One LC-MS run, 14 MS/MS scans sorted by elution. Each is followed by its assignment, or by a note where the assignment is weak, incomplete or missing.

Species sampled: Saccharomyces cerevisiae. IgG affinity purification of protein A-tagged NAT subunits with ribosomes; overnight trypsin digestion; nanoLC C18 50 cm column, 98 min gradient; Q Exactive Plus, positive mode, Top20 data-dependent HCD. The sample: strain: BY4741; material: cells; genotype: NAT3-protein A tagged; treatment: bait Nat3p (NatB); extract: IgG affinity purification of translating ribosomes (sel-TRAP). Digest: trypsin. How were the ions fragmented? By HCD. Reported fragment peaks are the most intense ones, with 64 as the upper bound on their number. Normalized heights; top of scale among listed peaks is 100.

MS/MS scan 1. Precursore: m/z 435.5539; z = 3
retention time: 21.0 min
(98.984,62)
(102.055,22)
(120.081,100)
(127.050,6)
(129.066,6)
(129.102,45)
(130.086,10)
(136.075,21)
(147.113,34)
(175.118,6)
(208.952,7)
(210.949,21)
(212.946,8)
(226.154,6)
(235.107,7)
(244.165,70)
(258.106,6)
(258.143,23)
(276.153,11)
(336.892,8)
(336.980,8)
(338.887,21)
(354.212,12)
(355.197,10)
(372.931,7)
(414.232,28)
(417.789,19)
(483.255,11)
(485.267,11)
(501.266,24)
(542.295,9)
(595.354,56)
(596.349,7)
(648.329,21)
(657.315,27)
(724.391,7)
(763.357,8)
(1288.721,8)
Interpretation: KGVEAGDFEQPK (prob. 0.99)
Calculated monoisotopic mass: 1303.6408 Da; Precursor error: -0.7 ppm; Cleavages seen: 7 of 11; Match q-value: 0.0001; Order not fixed by the main ion series: K1-E4, E9-Q10
Marked peaks:
Imm-E 102.055
Imm-F 120.081
int(AG) 129.066
y1-H2O 129.102
y1-NH3 130.086
y1 147.113
y2-H2O 226.154
y2 244.165
int(EQ) 258.106
y3-H2O 354.212
y3-NH3 355.197
b4 414.232
y4-H2O 483.255
b5 485.267
y4 501.266
b6 542.295
y5 648.329
b7 657.315
y6 763.357

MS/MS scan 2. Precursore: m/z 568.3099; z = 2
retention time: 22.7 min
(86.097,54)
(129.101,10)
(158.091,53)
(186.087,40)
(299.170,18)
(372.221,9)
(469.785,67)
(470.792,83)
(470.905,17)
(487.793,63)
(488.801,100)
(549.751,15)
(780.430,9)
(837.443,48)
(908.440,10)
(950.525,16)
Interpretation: NALGEAFGTKK (prob. 0.90)
Calculated monoisotopic mass: 1134.6033 Da; Precursor error: +1.7 ppm; Cleavages seen: 3 of 10; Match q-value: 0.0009; Order not fixed by the main ion series: N1-A2, E5-K11
Marked peaks:
Imm-L/I 86.097
y1-H2O 129.101
a2 158.091
b2 186.087
b3 299.170
y7 780.430
y8 837.443
y9 950.525

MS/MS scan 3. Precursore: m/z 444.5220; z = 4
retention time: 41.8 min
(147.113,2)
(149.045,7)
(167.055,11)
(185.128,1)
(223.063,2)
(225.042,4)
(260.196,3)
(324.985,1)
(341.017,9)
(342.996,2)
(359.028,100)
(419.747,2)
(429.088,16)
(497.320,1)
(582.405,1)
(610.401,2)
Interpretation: LRLNLIVDPNQRPVK (prob. 0.90)
Calculated monoisotopic mass: 1774.0577 Da; Precursor error: +0.7 ppm; Cleavages seen: 4 of 14; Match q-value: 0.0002; Order not fixed by the main ion series: L1-N4, I6-D8, P9-V14
Marked peaks:
y1 147.113
y7^2+ 419.747
b4 497.320
a5 582.405
b5 610.401

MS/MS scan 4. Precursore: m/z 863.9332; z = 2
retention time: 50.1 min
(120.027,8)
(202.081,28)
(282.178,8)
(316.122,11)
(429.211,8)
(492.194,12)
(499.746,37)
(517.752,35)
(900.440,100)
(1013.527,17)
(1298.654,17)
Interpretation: NSNLGDIIPNDQGEIK (prob. 0.90)
Calculated monoisotopic mass: 1725.8533 Da; Precursor error: -0.9 ppm; Cleavages seen: 5 of 15; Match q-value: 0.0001; Order not fixed by the main ion series: N1-S2, G5-I7, P9-K16
Marked peaks:
b2 202.081
b3 316.122
b4 429.211
y8 900.440
y9 1013.527
y12 1298.654

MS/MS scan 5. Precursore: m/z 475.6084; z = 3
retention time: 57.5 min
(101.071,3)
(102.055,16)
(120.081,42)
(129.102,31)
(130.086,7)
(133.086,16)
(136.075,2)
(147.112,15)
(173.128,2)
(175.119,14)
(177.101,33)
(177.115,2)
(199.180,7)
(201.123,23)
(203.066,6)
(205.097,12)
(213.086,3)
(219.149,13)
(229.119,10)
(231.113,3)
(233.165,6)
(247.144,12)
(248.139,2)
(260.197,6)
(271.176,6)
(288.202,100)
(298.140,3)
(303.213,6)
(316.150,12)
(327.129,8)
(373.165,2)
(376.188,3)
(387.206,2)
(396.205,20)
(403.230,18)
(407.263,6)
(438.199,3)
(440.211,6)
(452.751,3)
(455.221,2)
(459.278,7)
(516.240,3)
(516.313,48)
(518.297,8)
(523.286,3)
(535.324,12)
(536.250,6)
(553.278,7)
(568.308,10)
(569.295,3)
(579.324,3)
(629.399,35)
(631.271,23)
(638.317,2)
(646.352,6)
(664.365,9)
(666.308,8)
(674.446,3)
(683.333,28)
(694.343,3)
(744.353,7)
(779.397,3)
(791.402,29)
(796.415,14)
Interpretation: DIKPDNILIDIR (prob. 0.99)
Calculated monoisotopic mass: 1423.8035 Da; Precursor error: -0.1 ppm; Cleavages seen: 8 of 11; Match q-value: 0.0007; Order not fixed by the main ion series: D1-I2, K3-D5
Marked peaks:
y1 175.119
a2 201.123
int(PD) 213.086
b2 229.119
y2-NH3 271.176
y2 288.202
int(PDN) 327.129
y3 403.230
int(PDNI) 440.211
int(KPDN) 455.221
y4 516.313
b5 569.295
y5 629.399
b6-NH3 666.308
b6 683.333
b7-NH3 779.397
b7 796.415

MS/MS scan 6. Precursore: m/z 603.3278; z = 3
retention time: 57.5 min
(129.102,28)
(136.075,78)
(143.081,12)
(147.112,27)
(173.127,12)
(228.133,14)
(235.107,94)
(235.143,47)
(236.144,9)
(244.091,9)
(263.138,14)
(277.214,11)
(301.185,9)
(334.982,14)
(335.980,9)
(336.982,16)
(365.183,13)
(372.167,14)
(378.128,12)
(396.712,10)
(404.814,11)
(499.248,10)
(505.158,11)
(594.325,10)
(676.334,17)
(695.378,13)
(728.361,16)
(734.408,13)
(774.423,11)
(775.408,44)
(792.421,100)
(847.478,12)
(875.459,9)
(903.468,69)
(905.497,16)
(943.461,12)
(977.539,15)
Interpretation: DRFIGSVQIPTSNVFK (prob. 0.90)
Calculated monoisotopic mass: 1806.9628 Da; Precursor error: -0.7 ppm; Cleavages seen: 7 of 15; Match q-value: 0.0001; Order not fixed by the main ion series: D1-S6, S12-F15
Marked peaks:
y1-H2O 129.102
y1 147.112
y7^2+ 396.712
int(PTSNV) 499.248
y5 594.325
b6 676.334
y6 695.378
y7-H2O 774.423
b7 775.408
y7 792.421
b8 903.468
y8 905.497

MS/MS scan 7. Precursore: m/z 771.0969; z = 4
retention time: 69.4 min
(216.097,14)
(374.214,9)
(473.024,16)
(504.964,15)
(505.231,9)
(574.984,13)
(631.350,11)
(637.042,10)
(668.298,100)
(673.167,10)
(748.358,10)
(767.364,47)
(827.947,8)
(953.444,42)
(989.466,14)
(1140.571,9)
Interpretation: SGALSENDNMVTLHDVMDAQWVYDNTR (prob. 0.60); alternatively other (prob. 0.40)
Marked peaks:
b3 216.097
y4 505.231
y5 668.298
y6 767.364
y7 953.444

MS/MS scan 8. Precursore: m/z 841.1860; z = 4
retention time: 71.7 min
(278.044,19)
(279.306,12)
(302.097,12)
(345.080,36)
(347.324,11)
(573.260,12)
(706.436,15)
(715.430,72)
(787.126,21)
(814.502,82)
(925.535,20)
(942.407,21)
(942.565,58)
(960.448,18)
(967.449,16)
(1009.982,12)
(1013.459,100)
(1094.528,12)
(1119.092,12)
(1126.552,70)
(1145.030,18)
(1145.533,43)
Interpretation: RVGNVGEDDAIPEVSHAGDVSTTLQVVNELLK (prob. 0.60); alternatively other (prob. 0.40)
Marked peaks:
int(GED) 302.097
y6 715.430
y7 814.502
y8-NH3 925.535
y8 942.565
b10 1013.459
b22-H2O^2+ 1094.528
b11 1126.552
b23-H2O^2+ 1145.030
b23-NH3^2+ 1145.533

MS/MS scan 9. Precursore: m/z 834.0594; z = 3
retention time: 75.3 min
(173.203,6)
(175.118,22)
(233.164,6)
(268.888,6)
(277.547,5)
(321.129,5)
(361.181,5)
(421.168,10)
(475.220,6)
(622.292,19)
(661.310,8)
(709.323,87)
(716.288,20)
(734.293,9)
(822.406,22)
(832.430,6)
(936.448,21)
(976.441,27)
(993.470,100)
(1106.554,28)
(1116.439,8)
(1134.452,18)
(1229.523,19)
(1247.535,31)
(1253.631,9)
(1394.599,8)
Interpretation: FGDTPSEPSDTLFLGNLSFNADR (prob. 0.99)
Calculated monoisotopic mass: 2499.1554 Da; Precursor error: +0.4 ppm; Cleavages seen: 13 of 22; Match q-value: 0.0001; Order not fixed by the main ion series: F1-T4, P5-E7, P8-T11, A21-D22
Marked peaks:
y1 175.118
y3 361.181
b4 421.168
y4 475.220
y5 622.292
y6 709.323
b7-H2O 716.288
b7 734.293
y7 822.406
y8 936.448
y9-NH3 976.441
y9 993.470
y10 1106.554
b11-H2O 1116.439
b11 1134.452
b12-H2O 1229.523
b12 1247.535
y11 1253.631
b13 1394.599

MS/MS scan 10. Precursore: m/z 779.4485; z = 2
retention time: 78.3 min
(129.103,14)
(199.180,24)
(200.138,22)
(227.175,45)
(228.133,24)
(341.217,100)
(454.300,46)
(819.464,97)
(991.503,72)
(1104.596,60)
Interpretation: ILNILGDPSIDFLK (prob. 0.90)
Calculated monoisotopic mass: 1556.8814 Da; Precursor error: +0.7 ppm; Cleavages seen: 5 of 13; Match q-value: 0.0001; Order not fixed by the main ion series: G6-D7, P8-K14
Marked peaks:
y1-H2O 129.103
a2 199.180
int(LN-CO) 200.138
b2 227.175
int(LN) 228.133
b3 341.217
b4 454.300
y7 819.464
y9 991.503
y10 1104.596

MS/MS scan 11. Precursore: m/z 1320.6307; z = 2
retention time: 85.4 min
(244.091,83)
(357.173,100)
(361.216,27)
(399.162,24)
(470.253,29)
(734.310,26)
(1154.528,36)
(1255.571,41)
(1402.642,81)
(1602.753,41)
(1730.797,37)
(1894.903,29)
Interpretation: DQLINYYQSLFTGYTVEEDSVR (prob. 0.90)
Calculated monoisotopic mass: 2639.2391 Da; Precursor error: +2.9 ppm; Cleavages seen: 9 of 21; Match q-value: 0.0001; Order not fixed by the main ion series: D1-Q2, N5-Y7, S9-L10, G13-D19, S20-R22
Marked peaks:
b2 244.091
b3 357.173
y3 361.216
b4 470.253
y10 1154.528
y11 1255.571
y12 1402.642
y14 1602.753
y15 1730.797

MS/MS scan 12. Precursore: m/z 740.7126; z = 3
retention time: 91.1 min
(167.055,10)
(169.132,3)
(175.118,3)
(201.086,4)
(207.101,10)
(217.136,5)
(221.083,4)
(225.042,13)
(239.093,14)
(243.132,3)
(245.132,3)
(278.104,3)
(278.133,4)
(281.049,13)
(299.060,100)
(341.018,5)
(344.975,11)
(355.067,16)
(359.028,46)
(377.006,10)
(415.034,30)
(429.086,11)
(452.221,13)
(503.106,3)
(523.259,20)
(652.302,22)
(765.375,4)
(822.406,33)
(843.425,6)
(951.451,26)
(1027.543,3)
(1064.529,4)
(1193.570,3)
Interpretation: LMEALDLGIAEIEGLEAYNR (prob. 0.99)
Calculated monoisotopic mass: 2219.1144 Da; Precursor error: +0.7 ppm; Cleavages seen: 10 of 19; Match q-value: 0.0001; Order not fixed by the main ion series: L1-M2, E3-G8, I9-A10, G14-L15, Y18-N19
Marked peaks:
y1 175.118
a2 217.136
b2 245.132
y3 452.221
y4 523.259
y5 652.302
y7 822.406
b8 843.425
y8 951.451
b10 1027.543
y9 1064.529
y10 1193.570

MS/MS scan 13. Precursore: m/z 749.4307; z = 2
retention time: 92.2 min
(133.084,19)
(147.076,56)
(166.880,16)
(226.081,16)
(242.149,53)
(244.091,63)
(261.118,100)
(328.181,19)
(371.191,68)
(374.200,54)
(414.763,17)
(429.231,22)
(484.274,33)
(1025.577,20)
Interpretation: LQELISLIDVINQ (prob. 0.99)
Calculated monoisotopic mass: 1496.8450 Da; Precursor error: +1.2 ppm; Cleavages seen: 7 of 12; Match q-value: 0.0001; Order not fixed by the main ion series: L1-Q2, I5-D9
Marked peaks:
y1 147.076
b2 242.149
y2-NH3 244.091
y2 261.118
b3 371.191
y3 374.200
int(SLID) 429.231
b4 484.274
b9 1025.577

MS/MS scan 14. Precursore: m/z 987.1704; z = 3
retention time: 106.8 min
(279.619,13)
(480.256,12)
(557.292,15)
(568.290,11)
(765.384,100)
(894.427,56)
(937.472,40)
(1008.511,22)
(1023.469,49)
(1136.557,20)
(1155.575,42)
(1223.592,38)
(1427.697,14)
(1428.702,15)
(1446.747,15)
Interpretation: DLTNLLFETALLTSGFSLEEPTSFASR (prob. 0.90)
Calculated monoisotopic mass: 2958.4862 Da; Precursor error: +1.1 ppm; Cleavages seen: 8 of 26; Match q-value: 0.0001; Order not fixed by the main ion series: D1-L5, L6-S14, G15-F16, P21-S23, F24-R27
Marked peaks:
y4 480.256
b5 557.292
y7 765.384
y8 894.427
y9 1023.469
y10 1136.557
y11 1223.592
y13 1427.697
y13 13C 1428.702